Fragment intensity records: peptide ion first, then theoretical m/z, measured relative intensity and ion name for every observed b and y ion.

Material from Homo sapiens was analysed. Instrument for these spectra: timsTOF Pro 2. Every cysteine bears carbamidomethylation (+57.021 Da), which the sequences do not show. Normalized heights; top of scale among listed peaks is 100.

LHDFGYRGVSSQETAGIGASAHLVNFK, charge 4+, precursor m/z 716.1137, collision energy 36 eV
251.150: 39 b2;
294.181: 62 y2;
366.177: 18 b3;
379.221: 94 y6^2+;
408.224: 32 y3;
445.219: 31 b7^2+;
458.256: 74 y8^2+;
493.775: 41 y9^2+;
507.293: 17 y4;
513.246: 38 b4;
522.285: 17 y10^2+;
523.264: 58 b9^2+;
566.780: 30 b10^2+;
578.827: 46 y11^2+;
607.338: 97 y12^2+;
610.296: 18 b11^2+;
620.377: 36 y5;
642.857: 45 y13^2+;
674.326: 17 b12^2+;
693.380: 33 y14^2+;
733.330: 8 b6;
738.847: 100 b13^2+;
757.436: 19 y6;
757.902: 25 y15^2+;
789.371: 20 b14^2+;
824.889: 18 b15^2+;
853.400: 60 b16^2+;
865.447: 62 y17^2+;
889.432: 8 b7;
908.963: 44 y18^2+;
909.942: 32 b17^2+;
915.505: 9 y8;
986.542: 23 y9;
1043.563: 72 y10;
1045.521: 36 b9;
1156.647: 18 y11;
1213.669: 8 y12;
1284.706: 8 y13;
1476.687: 22 b13

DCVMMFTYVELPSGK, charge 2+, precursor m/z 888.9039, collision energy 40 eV
276.065: 37 b2;
291.166: 30 y3;
375.133: 64 b3;
388.219: 100 y4;
501.303: 43 y5;
506.174: 65 b4;
630.346: 24 y6;
637.214: 21 b5;
729.414: 42 y7;
784.283: 11 b6;
885.330: 24 b7;
892.477: 39 y8;
993.525: 26 y9;
1048.394: 6 b8;
1140.594: 28 y10;
1271.634: 28 y11;
1276.505: 37 b10;
1402.675: 12 y12;
1501.743: 23 y13

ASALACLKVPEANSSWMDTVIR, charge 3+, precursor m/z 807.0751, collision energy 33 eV
288.203: 48 y2;
343.198: 25 b4;
387.271: 38 y3;
408.226: 94 b8^2+;
414.235: 35 b5;
460.737: 36 y7^2+;
488.319: 35 y4;
504.253: 35 y8^2+;
570.808: 8 b11^2+;
574.265: 23 b6;
603.346: 82 y5;
604.790: 72 y10^2+;
606.326: 20 b12^2+;
640.309: 70 y11^2+;
663.348: 48 b13^2+;
687.349: 10 b7;
706.864: 21 b14^2+;
734.387: 42 y6;
750.380: 47 b15^2+;
753.356: 20 y13^2+;
802.891: 8 y14^2+;
815.444: 8 b8;
866.938: 34 y15^2+;
914.513: 100 b9;
920.466: 86 y7;
923.480: 63 y16^2+;
1003.495: 34 y17^2+;
1007.498: 8 y8;
1039.014: 18 y18^2+;
1094.530: 37 y9;
1095.556: 19 y19^2+;
1131.074: 8 y20^2+;
1140.608: 16 b11;
1208.573: 17 y10;
1211.645: 29 b12;
1279.610: 27 y11;
1412.720: 8 b14;
1499.752: 8 b15;
1505.705: 38 y13

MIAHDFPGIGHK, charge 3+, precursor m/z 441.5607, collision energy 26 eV
284.172: 13 y2;
304.679: 75 y6^2+;
341.193: 48 y3;
454.277: 11 y4;
504.257: 54 y9^2+;
511.299: 56 y5;
539.775: 58 y10^2+;
568.255: 68 b5;
596.317: 12 y11^2+;
608.352: 100 y6;
715.323: 34 b6;
755.420: 27 y7;
869.397: 58 b8;
870.447: 64 y8;
1007.506: 58 y9